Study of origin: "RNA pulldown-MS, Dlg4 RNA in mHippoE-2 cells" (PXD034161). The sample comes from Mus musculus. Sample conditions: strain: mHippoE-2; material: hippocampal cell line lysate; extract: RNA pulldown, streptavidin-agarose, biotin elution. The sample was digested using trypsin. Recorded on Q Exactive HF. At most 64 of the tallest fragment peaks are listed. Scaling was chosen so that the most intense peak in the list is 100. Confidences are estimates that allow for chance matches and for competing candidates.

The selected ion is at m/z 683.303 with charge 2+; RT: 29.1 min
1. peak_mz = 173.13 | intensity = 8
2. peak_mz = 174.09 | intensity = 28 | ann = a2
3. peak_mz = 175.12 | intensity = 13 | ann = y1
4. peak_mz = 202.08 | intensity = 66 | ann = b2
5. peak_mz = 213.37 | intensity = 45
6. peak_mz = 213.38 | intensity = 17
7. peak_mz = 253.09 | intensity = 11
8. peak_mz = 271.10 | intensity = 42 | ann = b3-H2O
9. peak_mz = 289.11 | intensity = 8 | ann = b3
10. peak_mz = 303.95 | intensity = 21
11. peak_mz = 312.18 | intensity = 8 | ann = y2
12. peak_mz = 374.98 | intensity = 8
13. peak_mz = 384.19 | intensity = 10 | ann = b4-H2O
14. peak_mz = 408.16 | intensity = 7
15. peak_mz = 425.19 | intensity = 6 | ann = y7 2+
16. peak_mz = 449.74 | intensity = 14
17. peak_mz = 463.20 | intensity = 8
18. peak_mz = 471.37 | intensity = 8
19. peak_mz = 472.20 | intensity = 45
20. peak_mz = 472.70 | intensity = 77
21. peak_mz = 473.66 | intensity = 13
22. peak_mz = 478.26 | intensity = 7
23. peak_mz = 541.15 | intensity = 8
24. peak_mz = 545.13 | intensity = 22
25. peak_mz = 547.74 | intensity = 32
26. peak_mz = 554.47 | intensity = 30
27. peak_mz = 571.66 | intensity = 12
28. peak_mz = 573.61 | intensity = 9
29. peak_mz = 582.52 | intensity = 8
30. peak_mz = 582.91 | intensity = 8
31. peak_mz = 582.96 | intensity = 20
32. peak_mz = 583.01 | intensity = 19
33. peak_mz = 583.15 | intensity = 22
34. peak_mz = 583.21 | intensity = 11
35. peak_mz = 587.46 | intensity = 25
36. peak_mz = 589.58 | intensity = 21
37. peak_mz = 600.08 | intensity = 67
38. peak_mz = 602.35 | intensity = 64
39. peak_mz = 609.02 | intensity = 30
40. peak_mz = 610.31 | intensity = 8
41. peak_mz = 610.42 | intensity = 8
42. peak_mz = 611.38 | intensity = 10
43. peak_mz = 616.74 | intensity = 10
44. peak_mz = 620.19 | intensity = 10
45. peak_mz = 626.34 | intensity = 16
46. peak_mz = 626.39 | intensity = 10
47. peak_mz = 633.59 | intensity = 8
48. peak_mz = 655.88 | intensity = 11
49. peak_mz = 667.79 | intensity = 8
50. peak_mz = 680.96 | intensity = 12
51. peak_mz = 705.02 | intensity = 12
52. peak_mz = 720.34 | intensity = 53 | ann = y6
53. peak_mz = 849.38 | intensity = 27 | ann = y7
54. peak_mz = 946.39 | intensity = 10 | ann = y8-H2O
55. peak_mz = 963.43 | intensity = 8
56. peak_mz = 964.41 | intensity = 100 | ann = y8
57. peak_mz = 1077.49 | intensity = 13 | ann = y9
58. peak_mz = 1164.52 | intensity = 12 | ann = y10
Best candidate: NSSIN(+0.98)EGSTYHR (99%)
Modified residues: deamidation on N5 | Chemical formula: C55H84N18O23 | Calculated mass: 1364.5957 Da | Cleavages seen: 7 of 11 | From protein: Protein phosphatase 1 regulatory subunit 12A (Ppp1r12a, Q9DBR7) | Protein's organism: Mus musculus | Measured neutral mass: 1364.591 Da